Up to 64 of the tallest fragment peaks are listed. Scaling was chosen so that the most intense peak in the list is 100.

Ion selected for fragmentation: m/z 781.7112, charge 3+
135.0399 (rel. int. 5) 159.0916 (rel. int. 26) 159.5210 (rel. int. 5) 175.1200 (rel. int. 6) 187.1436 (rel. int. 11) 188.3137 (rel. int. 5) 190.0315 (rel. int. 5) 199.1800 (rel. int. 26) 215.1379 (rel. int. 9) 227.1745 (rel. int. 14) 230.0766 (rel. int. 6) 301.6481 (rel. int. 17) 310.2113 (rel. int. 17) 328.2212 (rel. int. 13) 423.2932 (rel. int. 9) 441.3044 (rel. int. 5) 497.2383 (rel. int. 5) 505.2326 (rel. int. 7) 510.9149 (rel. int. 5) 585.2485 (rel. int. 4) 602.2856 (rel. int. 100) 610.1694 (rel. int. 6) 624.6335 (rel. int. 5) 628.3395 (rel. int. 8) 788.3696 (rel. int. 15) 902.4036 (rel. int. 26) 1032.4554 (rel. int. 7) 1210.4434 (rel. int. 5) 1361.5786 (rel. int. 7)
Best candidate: LITIAQDNLNDTENWPNSER
Probability: 90%
Modifications: none
Elemental formula: C99H155N29O37
Calculated mass: 2342.1139 Da
Precursor error: -0.9 ppm
Share of listed intensity explained: 83%
Backbone bonds with an ion: 9 of 19
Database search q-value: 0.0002
Protein: Protein simr-1 (simr-1, O01477)
Order not shown by the fragments: A5-L9, N10-E13, N17-E19
Ions assigned: 159.0916: Imm-W, 175.1200: y1, 187.1436: IT-CO internal, 199.1800: a2, 215.1379: IT internal, 227.1745: b2, 230.0766: DN internal, 301.6481: y5++, 310.2113: b3-H2O, 328.2212: b3, 423.2932: b4-H2O, 441.3044: b4, 505.2326: y4, 602.2856: y5, 788.3696: y6, 902.4036: y7, 1361.5786: y11

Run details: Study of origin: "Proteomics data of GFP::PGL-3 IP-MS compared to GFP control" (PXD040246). Species of origin: Caenorhabditis elegans. Conditions of this sample: material: embryos; treatment: heat stress (26 °C); extract: GFP-Trap immunoprecipitation. Digestion was done with trypsin. Fragmentation was carried out by HCD, with Orbitrap Exploris 480 as the instrument.